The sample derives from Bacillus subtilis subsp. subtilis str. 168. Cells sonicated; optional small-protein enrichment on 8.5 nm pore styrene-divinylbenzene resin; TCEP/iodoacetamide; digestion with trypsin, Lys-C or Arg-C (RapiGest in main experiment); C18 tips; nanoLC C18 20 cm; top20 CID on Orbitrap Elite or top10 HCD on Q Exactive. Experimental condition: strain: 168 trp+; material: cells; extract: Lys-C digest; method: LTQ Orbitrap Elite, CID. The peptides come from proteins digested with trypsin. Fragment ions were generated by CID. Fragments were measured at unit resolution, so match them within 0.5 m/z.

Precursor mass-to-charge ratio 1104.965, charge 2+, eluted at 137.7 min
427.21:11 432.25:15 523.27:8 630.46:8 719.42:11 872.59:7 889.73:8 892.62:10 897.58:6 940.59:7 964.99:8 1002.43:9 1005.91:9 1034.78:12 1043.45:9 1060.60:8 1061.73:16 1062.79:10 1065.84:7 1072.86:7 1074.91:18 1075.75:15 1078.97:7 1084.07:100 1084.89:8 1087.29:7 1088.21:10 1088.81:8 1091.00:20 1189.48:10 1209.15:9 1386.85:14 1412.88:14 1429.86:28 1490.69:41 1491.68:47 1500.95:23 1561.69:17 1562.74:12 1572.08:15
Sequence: (+43.01)-GVMTSEAPGFEGMFYDDANK
Posterior probability: 35%
Other contenders: none found
Explained peaks: 432.25 b4, 630.46 b6-H2O, 719.42 b7, 872.59 y7, 889.73 y16++, 1002.43 b10-H2O, 1043.45 y9-NH3, 1060.60 y9, 1189.48 y10, 1490.69 y13, 1491.68 y13 13C, 1561.69 y14, 1562.74 y14 13C